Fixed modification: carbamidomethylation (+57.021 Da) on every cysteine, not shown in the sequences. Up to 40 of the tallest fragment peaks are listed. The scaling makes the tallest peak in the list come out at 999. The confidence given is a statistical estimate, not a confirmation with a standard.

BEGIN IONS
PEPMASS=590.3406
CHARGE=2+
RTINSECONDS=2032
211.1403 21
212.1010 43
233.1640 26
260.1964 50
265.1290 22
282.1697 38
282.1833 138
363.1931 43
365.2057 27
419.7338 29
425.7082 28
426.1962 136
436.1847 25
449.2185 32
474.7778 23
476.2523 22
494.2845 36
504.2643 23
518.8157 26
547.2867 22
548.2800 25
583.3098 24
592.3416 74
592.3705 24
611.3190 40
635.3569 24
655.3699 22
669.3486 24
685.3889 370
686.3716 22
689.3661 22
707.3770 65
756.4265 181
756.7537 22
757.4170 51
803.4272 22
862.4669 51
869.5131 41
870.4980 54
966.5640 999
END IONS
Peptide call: NVPLAPNVDIK
Estimated probability: 0.99
Formula: C53H90N14O16; Intensity explained: 69%; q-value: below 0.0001; Protein's organism: Brucella abortus; Neutral mass: 1178.667 Da
Peak assignments: y9+ 966.5640, y6+ 685.3889, y7+ 756.4265, internal PLA 282.1833, internal PNVD 426.1962, b6+ 592.3416, y2+ 260.1964, y8+ 869.5131, y9-H2O++ 474.7778, b7-NH3+ 689.3661

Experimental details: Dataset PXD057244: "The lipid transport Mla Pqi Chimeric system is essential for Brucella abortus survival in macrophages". The origin of the sample is Brucella abortus. Recorded for this sample: material: cell lysate; extract: Strep-tag affinity pull-down of MpcA (MagStrep XT beads). The digestion used trypsin. The mass spectrometer was timsTOF Pro.